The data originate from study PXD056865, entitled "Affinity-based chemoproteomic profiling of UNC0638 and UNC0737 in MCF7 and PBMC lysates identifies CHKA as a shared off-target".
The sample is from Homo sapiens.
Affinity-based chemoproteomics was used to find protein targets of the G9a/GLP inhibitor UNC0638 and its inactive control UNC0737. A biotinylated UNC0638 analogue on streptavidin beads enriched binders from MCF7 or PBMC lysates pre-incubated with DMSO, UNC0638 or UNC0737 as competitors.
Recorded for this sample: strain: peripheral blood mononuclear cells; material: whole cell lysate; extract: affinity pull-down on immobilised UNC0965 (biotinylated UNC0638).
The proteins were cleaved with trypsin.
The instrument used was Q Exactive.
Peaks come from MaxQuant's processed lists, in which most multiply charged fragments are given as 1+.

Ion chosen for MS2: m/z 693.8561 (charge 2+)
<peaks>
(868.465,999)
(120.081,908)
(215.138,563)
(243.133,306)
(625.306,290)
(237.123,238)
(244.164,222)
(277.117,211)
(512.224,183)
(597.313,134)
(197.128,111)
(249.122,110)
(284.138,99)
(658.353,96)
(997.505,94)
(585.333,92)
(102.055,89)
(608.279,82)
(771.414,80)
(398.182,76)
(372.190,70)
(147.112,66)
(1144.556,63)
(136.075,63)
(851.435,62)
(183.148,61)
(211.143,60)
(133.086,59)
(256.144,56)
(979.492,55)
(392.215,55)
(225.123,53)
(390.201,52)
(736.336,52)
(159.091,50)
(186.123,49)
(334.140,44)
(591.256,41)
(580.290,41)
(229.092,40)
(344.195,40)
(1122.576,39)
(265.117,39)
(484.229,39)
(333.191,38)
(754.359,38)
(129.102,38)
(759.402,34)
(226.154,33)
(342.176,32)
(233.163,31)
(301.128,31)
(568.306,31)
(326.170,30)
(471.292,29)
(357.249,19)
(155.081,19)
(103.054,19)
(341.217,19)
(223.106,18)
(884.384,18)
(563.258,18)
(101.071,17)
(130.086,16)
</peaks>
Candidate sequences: {"ELFEPWNNLPK": "99%"}
Elemental formula: C66H95N15O18
Calculated monoisotopic mass: 1385.6980 Da
Intensity explained: 77%
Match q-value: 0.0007
From protein: DNA dC->dU-editing enzyme APOBEC-3G (APOBEC3G, Q9HC16)
Residues: 170-180
Observed mass: 1385.698 Da
Order not fixed by the main ion series: E1-L2
Explained peaks: 147.112 y1, 244.164 y2, 357.249 y3, 471.292 y4, 585.333 y5, 771.414 y6, 868.465 y7, 997.505 y8, 243.133 b2, 390.201 b3, 129.102 y1-H2O, 130.086 y1-NH3, 226.154 y2-H2O, 568.306 y5-NH3, 851.435 y7-NH3, 979.492 y8-H2O, 225.123 b2-H2O, 372.190 b3-H2O, 102.055 a1, 215.138 a2, 183.148 internal LP-CO, 211.143 internal LP, 229.092 internal NN, 249.122 internal FE-CO, 256.144 internal PW-CO, 277.117 internal FE, 284.138 internal PW, 301.128 internal WN, 342.176 internal NNL, 398.182 internal PWN, 512.224 internal PWNN, 625.306 internal PWNNL, 120.081 F immonium, 159.091 W immonium